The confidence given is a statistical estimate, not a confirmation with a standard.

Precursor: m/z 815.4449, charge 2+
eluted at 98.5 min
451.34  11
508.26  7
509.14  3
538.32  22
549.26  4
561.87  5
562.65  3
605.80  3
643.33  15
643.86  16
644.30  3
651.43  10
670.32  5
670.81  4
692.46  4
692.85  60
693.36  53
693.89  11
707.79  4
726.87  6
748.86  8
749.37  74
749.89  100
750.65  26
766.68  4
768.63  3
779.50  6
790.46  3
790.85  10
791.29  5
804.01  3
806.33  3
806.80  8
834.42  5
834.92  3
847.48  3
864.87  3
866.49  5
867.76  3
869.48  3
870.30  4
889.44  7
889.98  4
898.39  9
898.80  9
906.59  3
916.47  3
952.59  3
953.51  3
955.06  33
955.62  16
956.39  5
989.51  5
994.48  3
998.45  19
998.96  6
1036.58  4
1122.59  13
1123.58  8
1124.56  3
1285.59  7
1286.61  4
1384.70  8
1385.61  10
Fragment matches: b7 at 1122.59, b9 at 1384.70, b7 13C at 1123.58, y4 at 508.26, b8 at 1285.59, b8 13C at 1286.61, b5 at 952.59, y4 13C at 509.14
Leading candidate: [+304.2071]-QQLDYGIYVIN (confidence 85%)
Precursor mass error: +1.1 ppm
Bond coverage: 4 of 10
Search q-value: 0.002
Neutral mass: 1628.875 Da
Specificity: one end was not made by the enzyme

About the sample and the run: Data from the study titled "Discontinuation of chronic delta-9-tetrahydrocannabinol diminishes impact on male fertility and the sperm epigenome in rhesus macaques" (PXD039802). Sample: Macaca mulatta. Sample details: run type: fraction series; material: seminal fluid; mixed conditions: pre-THC, moderate THC, heavy THC and post-discontinuation samples plus pooled reference. The sample was digested using trypsin. Which instrument? Orbitrap Fusion. Fragment m/z values are accurate only to about 0.5.